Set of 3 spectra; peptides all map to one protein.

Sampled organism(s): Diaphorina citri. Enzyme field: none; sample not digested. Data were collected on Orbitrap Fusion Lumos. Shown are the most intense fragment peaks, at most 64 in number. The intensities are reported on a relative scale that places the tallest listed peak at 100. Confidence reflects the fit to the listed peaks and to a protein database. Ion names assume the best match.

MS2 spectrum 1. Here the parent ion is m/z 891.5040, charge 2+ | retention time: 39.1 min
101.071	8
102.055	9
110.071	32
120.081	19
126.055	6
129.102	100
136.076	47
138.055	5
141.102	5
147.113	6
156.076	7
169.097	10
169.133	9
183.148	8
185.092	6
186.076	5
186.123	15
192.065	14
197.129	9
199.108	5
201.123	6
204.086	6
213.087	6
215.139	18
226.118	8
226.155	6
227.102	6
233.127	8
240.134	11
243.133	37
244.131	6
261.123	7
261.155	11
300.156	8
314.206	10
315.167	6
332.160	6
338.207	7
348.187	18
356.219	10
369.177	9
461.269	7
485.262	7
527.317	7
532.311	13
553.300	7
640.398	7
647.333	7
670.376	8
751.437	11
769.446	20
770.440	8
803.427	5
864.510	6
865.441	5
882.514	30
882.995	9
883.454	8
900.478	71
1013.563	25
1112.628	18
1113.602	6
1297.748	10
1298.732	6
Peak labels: 147.113 y1+ +K, 261.155 y2+ +N, 348.187 y3+ +S, 461.269 y4+ +L, 532.311 y5+ +A, 647.333 y6+ +D, 803.427 y8+ +GV, 900.478 y9+ +P, 1013.563 y10+ +L, 1112.628 y11+ +V, 1297.748 y13+ +GK, 770.440 y15++ +LE, 243.133 b2+ +EL, 356.219 b3+ +L, 485.262 b4+ +E, 670.376 b6+ +GK, 769.446 b7+ +V, 129.102 y1-H2O+, 244.131 y2-NH3+, 883.454 y9-NH3+, 338.207 b3-H2O+, 751.437 b7-H2O+, 864.510 b8-H2O+, 102.055 a1+, 215.139 a2+, 882.995 p-NH3++, 186.123 int. GK, 201.123 int. LS, 300.156 int. LEG, 315.167 int. EGK, 369.177 int. PGVD, 553.300 int. PGVDAL
Best hit: ELLEGKVLPGVDALSNK 99%

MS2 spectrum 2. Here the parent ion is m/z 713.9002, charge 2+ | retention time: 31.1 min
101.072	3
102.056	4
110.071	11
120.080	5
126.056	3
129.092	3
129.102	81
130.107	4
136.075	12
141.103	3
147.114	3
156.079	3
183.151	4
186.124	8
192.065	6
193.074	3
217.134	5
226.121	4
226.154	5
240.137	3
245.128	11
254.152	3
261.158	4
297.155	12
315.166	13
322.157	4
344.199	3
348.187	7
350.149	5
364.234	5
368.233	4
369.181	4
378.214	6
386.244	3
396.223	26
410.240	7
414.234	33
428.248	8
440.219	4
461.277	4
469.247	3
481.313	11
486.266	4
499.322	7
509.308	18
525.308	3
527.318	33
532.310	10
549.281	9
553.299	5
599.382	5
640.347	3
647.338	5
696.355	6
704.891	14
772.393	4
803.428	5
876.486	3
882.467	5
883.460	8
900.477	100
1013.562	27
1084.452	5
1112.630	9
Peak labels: 147.114 y1+ +K, 261.158 y2+ +N, 348.187 y3+ +S, 461.277 y4+ +L, 532.310 y5+ +A, 647.338 y6+ +D, 803.428 y8+ +GV, 900.477 y9+ +P, 1013.562 y10+ +L, 1112.630 y11+ +V, 315.166 b3+ +EGK, 414.234 b4+ +V, 527.318 b5+ +L, 129.102 y1-H2O+, 882.467 y9-H2O+, 883.460 y9-NH3+, 297.155 b3-H2O+, 396.223 b4-H2O+, 509.308 b5-H2O+, 102.056 a1+, 499.322 a5+, 704.891 p-H2O++, 186.124 int. GK, 553.299 int. PGVDAL, 130.107 y1-H2O+ 13C
Best hit: EGKVLPGVDALSNK 99%

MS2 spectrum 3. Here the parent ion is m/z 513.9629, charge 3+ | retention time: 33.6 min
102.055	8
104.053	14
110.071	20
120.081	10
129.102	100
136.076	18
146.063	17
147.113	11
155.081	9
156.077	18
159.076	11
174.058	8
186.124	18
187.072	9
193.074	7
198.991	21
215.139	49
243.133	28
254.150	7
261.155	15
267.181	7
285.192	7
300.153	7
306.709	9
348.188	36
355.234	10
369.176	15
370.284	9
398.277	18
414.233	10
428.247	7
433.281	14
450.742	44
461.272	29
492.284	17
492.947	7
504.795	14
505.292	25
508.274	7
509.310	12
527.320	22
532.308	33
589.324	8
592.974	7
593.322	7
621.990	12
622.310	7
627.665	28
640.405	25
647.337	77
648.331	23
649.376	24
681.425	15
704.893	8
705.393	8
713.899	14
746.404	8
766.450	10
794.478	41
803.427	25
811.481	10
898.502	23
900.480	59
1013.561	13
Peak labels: 147.113 y1+ +K, 261.155 y2+ +N, 348.188 y3+ +S, 461.272 y4+ +L, 532.308 y5+ +A, 647.337 y6+ +D, 746.404 y7+ +V, 803.427 y8+ +G, 900.480 y9+ +P, 450.742 y9++, 1013.561 y10+ +L, 649.376 y13++ +GKV, 713.899 y14++ +E, 243.133 b2+ +LE, 300.153 b3+ +G, 428.247 b4+ +K, 527.320 b5+ +V, 640.405 b6+ +L, 794.478 b8+ +PG, 504.795 b10++ +VD, 129.102 y1-H2O+, 704.893 y14-H2O++, 705.393 y14-NH3++, 509.310 b5-H2O+, 215.139 a2+, 155.081 int. PG, 159.076 int. EG-CO, 186.124 int. GK, 187.072 int. EG, 254.150 int. PGV, 285.192 int. GKV, 369.176 int. PGVD, 398.277 int. GKVL, 414.233 int. EGKV, 102.055 immonium E
Best hit: LEGKVLPGVDALSNK 99%

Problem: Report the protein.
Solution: Phosphoglycerate kinase (LOC103510946, A0A1S3D5F9).

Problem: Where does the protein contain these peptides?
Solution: ELLEGKVLPGVDALSNK (399-415), LEGKVLPGVDALSNK (401-415), EGKVLPGVDALSNK (402-415).

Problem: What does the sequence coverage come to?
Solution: 17 of its 415 residues (4%).